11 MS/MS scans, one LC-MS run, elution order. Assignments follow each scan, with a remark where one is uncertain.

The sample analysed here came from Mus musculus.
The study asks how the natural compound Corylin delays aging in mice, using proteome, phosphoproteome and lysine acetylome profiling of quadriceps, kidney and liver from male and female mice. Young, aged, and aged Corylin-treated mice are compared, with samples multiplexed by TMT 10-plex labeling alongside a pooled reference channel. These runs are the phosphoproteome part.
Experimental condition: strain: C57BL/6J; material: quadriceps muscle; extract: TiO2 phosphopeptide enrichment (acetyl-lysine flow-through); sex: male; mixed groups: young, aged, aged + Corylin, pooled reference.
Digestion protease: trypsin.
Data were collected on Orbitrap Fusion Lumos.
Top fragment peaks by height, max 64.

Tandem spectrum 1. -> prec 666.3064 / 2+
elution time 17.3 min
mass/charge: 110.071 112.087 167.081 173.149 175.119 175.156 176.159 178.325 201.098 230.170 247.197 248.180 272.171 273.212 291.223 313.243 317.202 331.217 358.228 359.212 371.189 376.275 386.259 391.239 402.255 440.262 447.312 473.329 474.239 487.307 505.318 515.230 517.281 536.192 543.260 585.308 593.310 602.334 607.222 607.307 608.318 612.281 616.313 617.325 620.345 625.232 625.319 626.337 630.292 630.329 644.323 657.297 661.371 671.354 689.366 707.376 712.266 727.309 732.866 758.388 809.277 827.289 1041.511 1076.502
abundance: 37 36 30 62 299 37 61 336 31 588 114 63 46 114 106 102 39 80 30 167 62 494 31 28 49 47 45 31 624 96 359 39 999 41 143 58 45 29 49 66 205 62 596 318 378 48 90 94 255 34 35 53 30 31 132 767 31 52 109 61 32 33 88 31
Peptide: (+229.16)-EDC(+47.98)SDEK(+229.16)
Match confidence: 0.90
Other candidates: none
Share of listed intensity explained: 43%; Organism: Mus musculus; Observed mass: 1330.598 Da
Peaks accounted for: cleaved tag (230.170) | a1 (331.217) | b1 (359.212) | y1 (376.275) | b2 (474.239) | y2-H2O (487.307) | y2 (505.318) | y3-H2O (602.334) | b3-H2O (607.222) | y3 (620.345) | b3 (625.232) | precursor-H2O++ (657.297) | y4-H2O (689.366) | y4 (707.376) | b4 (712.266) | b5-H2O (809.277) | b5 (827.289)

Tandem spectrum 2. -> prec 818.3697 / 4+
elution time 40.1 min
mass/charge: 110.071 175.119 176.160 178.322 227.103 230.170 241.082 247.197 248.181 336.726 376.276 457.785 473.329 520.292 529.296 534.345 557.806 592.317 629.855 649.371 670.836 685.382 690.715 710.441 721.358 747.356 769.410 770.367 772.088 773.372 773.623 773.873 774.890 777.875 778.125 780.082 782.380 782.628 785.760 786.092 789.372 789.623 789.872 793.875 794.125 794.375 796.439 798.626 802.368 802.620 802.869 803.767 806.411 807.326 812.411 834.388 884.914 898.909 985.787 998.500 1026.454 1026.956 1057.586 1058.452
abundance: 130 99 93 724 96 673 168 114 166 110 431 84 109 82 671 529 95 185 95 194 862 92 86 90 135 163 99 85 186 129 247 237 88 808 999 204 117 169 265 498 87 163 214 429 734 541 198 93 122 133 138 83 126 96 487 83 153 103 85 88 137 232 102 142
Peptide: (+229.16)-RVIENTDGSEEEM(+15.99)DARDS(+79.97)DFN(+0.98)GTK(+229.16)
Match confidence: 0.55
Other candidates: none
Observed mass: 3269.450 Da
Peaks accounted for: cleaved tag (230.170) | y1 (376.276) | b7-H2O++ (520.292) | b7++ (529.296) | y3 (534.345) | b8++ (557.806) | b9-H2O++ (592.317) | y4 (649.371) | b4-NH3 (710.441) | b11-H2O++ (721.358) | precursor-H3PO4++++ (793.875) | precursor-H3PO4++++ iso1 (794.125) | precursor-H3PO4++++ iso2 (794.375) | y5 (796.439) | precursor-CH4SO++++ (802.368) | precursor-CH4SO++++ iso1 (802.620) | precursor-CH4SO++++ iso2 (802.869) | b7 (1057.586) | y17-H3PO4++ (1058.452)

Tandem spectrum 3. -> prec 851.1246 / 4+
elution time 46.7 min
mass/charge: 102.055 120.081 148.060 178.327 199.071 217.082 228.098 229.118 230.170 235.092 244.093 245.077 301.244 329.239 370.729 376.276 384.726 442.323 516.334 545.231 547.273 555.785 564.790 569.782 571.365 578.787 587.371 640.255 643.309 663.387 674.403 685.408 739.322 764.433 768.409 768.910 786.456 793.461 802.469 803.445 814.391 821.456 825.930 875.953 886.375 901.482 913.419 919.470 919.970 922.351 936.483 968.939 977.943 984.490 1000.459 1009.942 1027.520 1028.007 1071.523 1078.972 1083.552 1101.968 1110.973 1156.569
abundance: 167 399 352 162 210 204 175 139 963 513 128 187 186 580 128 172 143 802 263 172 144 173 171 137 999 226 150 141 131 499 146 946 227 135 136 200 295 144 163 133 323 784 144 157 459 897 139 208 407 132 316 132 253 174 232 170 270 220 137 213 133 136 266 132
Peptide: (+229.16)-VIENTDGS(+79.97)EEEM(+15.99)DARDSDFN(+0.98)GTK(+229.16)ASE
Match confidence: 0.90
Other candidates: none
Share of listed intensity explained: 64%; Organism: Mus musculus; Observed mass: 3400.469 Da
Peaks accounted for: immonium E (102.055) | immonium F (120.081) | y1 (148.060) | y2-H2O (217.082) | cleaved tag (230.170) | y2 (235.092) | int(EN) (244.093) | a1 (301.244) | b1 (329.239) | b2 (442.323) | int(GTK(+229.16)) (516.334) | b3 (571.365) | int(GTK(+229.16)A) (587.371) | y10++ (643.309) | y4 (663.387) | b4 (685.408) | y5 (764.433) | b5 (786.456) | y6-H2O (803.445) | y13++ (814.391) | y6 (821.456) | b6 (901.482) | y7 (936.483) | y16-CH4SO++ (977.943) | y16++ (1009.942) | b8-H3PO4 (1027.520) | y8 (1083.552) | b18-H3PO4++ (1110.973) | b9-H3PO4 (1156.569)

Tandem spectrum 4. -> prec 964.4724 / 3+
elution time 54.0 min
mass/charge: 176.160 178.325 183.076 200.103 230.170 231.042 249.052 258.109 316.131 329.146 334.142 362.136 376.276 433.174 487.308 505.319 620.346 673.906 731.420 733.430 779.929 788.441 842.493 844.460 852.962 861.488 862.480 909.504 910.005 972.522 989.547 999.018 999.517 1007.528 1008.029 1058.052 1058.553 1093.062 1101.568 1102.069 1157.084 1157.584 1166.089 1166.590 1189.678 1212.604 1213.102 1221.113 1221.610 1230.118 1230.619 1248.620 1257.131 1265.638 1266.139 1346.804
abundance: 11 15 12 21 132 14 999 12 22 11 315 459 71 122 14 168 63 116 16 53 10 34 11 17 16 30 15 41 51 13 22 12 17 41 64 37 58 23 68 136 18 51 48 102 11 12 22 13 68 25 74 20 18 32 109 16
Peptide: (+229.16)-AQES(+79.97)TM(+15.99)DVENDK(+229.16)QQLDEK(+229.16)
Match confidence: 0.55
Other candidates: (+229.16)-AQEST(+79.97)M(+15.99)DVENDK(+229.16)QQLDEK(+229.16) (prob. 0.45)
The peaks do not settle the modification site.
Organism: Mus musculus; Observed mass: 2890.395 Da
Peaks accounted for (first sequence): cleaved tag (230.170) | y1 (376.276) | y2-H2O (487.308) | y2 (505.319) | y3 (620.346) | y7++ (673.906) | y8++ (731.420) | y4 (733.430) | y9-NH3++ (779.929) | y9++ (788.441) | y5-NH3 (844.460) | y10++ (852.962) | y5 (861.488) | y6-NH3 (972.522) | y6 (989.547) | y7 (1346.804)

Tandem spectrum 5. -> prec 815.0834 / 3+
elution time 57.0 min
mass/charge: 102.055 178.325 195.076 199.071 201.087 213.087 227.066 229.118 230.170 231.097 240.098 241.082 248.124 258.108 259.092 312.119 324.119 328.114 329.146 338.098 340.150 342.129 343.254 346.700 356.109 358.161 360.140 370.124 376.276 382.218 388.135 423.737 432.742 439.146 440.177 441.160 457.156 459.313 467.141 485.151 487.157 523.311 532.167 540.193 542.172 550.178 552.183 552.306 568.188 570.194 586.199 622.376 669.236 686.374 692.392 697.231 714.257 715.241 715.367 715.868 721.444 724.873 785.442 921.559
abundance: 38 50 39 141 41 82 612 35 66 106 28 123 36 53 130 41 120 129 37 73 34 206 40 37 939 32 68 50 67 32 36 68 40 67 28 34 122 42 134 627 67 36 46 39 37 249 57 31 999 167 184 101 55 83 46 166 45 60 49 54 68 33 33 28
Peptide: (+229.16)-LPHDAT(+79.97)LGSQQSLVYM(+15.99)K(+229.16) with an M+1 precursor
Match confidence: 0.35
Other candidates: (+229.16)-LPHDATLGS(+79.97)QQSLVYM(+15.99)K(+229.16) with an M+1 precursor (prob. 0.30); (+229.16)-LPHDATLGSQQS(+79.97)LVYM(+15.99)K(+229.16) with an M+1 precursor (prob. 0.05)
The peaks do not settle the modification site.
Observed mass: 2442.228 Da (M+1 peak)
Peaks accounted for (first sequence): cleaved tag (230.170) | b1 (343.254) | b4++ (346.700) | y1 (376.276) | b5++ (382.218) | b6-H3PO4++ (423.737) | y2-CH4SO (459.313) | y2 (523.311) | b9-H3PO4++ (552.306) | y3-CH4SO (622.376) | y3 (686.374) | b4 (692.392) | y4-CH4SO (721.444) | y4 (785.442) | y6-CH4SO (921.559)

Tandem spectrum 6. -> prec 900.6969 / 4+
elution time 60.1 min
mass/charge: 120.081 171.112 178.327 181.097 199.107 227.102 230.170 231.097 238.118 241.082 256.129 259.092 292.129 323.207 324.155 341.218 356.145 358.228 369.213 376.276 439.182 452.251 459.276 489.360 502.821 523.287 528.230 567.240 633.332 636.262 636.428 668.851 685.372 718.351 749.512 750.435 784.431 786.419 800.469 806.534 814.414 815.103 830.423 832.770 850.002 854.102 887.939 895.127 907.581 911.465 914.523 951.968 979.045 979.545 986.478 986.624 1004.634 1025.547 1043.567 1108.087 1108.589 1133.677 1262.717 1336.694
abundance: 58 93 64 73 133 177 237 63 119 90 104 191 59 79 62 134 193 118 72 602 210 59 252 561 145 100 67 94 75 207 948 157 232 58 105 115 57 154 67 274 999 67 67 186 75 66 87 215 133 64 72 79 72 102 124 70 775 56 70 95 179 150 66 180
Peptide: (+229.16)-QAK(+229.16)LSRAY(+79.97)DGT(+79.97)T(+79.97)Y(+79.97)LPGIVGLNNIK(+229.16)
Match confidence: 0.55
Other candidates: (+229.16)-QAK(+229.16)LS(+79.97)RAYDGT(+79.97)T(+79.97)Y(+79.97)LPGIVGLNNIK(+229.16) (prob. 0.20)
The peaks do not settle the modification site.
Observed mass: 3598.758 Da
Peaks accounted for (first sequence): cleaved tag (230.170) | b1 (358.228) | y1 (376.276) | y2 (489.360) | b9++ (786.419)

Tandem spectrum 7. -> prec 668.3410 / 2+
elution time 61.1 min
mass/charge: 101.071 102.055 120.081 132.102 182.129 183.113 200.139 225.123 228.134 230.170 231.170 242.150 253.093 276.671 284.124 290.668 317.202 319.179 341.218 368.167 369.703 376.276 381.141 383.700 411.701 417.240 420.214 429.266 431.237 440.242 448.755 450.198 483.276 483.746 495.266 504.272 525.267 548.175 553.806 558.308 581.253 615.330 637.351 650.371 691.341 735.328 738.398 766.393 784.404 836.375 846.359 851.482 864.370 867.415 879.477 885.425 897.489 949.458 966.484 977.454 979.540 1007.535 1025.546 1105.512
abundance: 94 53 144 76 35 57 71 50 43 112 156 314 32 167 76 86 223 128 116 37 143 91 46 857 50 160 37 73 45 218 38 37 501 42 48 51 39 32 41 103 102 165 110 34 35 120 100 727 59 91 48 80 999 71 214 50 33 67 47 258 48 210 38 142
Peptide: (+229.16)-SPS(+79.97)PGELQVL
Match confidence: 0.99
Other candidates: none
Share of listed intensity explained: 59%; Organism: Mus musculus; Observed mass: 1334.667 Da; Termini: one end was not made by the enzyme
Peaks accounted for: immonium Q (101.071) | immonium E (102.055) | y1 (132.102) | int(QV-CO) (200.139) | int(QV) (228.134) | cleaved tag (230.170) | y2 (231.170) | int(LQ) (242.150) | int(PGE) (284.124) | b1 (317.202) | y3-H2O (341.218) | b3-H3PO4 (483.276) | int(PGELQ) (525.267) | int(PS(+79.97)PGE) (548.175) | b3 (581.253) | b5-H3PO4 (637.351) | b5 (735.328) | y7-NH3 (738.398) | b6-H3PO4 (766.393) | a6 (836.375) | b6-H2O (846.359) | b6 (864.370) | b7-H3PO4 (879.477) | a7 (949.458) | b7 (977.454) | b8-H3PO4 (1007.535) | b8 (1105.512)

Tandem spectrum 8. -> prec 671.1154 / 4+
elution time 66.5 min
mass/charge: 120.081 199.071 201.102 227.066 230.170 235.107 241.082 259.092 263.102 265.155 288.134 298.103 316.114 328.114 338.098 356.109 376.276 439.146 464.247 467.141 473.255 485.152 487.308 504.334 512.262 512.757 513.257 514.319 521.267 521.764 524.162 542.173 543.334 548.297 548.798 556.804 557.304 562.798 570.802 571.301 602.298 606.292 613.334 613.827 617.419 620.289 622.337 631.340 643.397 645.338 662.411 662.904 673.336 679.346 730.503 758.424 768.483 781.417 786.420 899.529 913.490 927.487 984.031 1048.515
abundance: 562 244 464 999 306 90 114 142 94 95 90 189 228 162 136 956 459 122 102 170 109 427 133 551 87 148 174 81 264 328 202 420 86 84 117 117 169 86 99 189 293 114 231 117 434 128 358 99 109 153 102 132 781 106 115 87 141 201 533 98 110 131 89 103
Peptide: (+229.16)-APVSLANPAGT(+79.97)ALPS(+79.97)VDLLQK(+229.16) with an M+1 precursor
Match confidence: 0.35
Other candidates: (+229.16)-APVS(+79.97)LANPAGTALPS(+79.97)VDLLQK(+229.16) with an M+1 precursor (prob. 0.10); (+229.16)-APVS(+79.97)LANPAGT(+79.97)ALPSVDLLQK(+229.16) with an M+1 precursor (prob. 0.05)
The peaks do not settle the modification site.
Observed mass: 2680.432 Da (M+1 peak)
Peaks accounted for (first sequence): cleaved tag (230.170) | y1 (376.276) | y2-NH3 (487.308) | y2 (504.334) | y3 (617.419) | y4 (730.503) | b6 (768.483)

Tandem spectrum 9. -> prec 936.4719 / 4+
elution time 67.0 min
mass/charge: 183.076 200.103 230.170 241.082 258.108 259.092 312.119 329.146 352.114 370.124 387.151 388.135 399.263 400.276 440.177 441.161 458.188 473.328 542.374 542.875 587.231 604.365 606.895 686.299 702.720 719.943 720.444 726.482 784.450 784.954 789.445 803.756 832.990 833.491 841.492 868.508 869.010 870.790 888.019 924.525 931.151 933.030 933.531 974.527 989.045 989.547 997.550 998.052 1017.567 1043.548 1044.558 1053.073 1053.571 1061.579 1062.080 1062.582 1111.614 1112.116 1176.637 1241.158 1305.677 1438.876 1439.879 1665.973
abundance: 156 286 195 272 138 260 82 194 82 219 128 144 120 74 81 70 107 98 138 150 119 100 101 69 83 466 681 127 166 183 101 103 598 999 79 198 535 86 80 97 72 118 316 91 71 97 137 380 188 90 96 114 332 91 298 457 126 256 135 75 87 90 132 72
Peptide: (+229.16)-GIGFGQGAGC(+45.99)LSTDTGEHLGLQFQQS(+79.97)PK(+229.16)PAR with an M+1 precursor
Match confidence: 0.25
Other candidates: none
Observed mass: 3741.858 Da (M+1 peak)
Peaks accounted for: cleaved tag (230.170) | y5++ (399.263) | b2 (400.276) | b4 (604.365) | y12-H3PO4++ (784.450) | y12-H3PO4++ iso1 (784.954) | b6 (789.445) | b9 (974.527) | y17-H3PO4++ (1053.073) | y17-H3PO4++ iso1 (1053.571)

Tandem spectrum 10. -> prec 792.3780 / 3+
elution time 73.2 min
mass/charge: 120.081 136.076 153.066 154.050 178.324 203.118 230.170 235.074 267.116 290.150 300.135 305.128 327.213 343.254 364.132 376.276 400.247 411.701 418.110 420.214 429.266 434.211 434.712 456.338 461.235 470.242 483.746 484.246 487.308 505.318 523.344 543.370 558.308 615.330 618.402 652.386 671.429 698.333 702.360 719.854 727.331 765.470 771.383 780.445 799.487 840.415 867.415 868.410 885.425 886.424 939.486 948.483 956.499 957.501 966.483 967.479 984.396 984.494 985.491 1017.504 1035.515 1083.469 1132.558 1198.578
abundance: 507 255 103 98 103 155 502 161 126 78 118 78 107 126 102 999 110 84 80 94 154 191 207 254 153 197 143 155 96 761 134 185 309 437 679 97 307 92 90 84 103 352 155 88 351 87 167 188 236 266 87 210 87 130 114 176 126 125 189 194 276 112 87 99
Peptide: (+229.16)-LLSQQC(+45.99)SYM(+15.99)GGC(+45.99)FLEK(+229.16) with an M+2 precursor
Match confidence: 0.99
Other candidates: none
Share of listed intensity explained: 48%; Organism: Mus musculus; Observed mass: 2374.112 Da (M+2 peak)
Peaks accounted for: immonium F (120.081) | immonium Y (136.076) | cleaved tag (230.170) | b1 (343.254) | y1 (376.276) | b2 (456.338) | y2-H2O (487.308) | y2 (505.318) | b3 (543.370) | y3 (618.402) | b4 (671.429) | y4 (765.470) | b5 (799.487) | b6 (948.483) | b7-H2O (1017.504) | b7 (1035.515) | b8 (1198.578)

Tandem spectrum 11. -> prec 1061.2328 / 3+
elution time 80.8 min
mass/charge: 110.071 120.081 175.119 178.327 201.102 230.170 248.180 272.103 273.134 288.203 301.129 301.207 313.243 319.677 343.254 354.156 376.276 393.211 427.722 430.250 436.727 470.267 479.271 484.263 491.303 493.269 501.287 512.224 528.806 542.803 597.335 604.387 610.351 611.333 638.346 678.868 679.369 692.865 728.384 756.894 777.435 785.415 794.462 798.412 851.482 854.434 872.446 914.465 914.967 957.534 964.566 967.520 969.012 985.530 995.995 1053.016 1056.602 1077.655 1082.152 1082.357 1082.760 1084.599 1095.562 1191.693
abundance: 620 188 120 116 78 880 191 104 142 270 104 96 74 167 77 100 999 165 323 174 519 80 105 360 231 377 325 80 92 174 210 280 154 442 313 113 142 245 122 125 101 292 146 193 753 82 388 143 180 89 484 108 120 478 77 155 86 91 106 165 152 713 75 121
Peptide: (+229.16)-AEAHFSLVHYAGTVDYNIIGW(+3.99)LDK(+229.16)
Match confidence: 0.90
Other candidates: none
Share of listed intensity explained: 83%; Organism: Mus musculus; Observed mass: 3180.677 Da
Peaks accounted for: immonium H (110.071) | immonium F (120.081) | cleaved tag (230.170) | int(HY-CO) (273.134) | int(HY) (301.129) | b1 (301.207) | b4++ (319.677) | y1 (376.276) | b5++ (393.211) | b6-H2O++ (427.722) | b2 (430.250) | b6++ (436.727) | b7-H2O++ (484.263) | y2 (491.303) | b7++ (493.269) | b3 (501.287) | b8++ (542.803) | y3 (604.387) | a4 (610.351) | b9++ (611.333) | b4 (638.346) | b10++ (692.865) | b11++ (728.384) | b12++ (756.894) | y4-NH3 (777.435) | b5 (785.415) | y4 (794.462) | b13-H2O++ (798.412) | y5 (851.482) | b6-H2O (854.434) | b6 (872.446) | b15++ (914.465) | b15++ iso1 (914.967) | a7 (957.534) | y6 (964.566) | b7-H2O (967.520) | b7 (985.530) | b16++ (995.995) | b17++ (1053.016) | a8 (1056.602) | y7 (1077.655) | b8 (1084.599) | y8 (1191.693)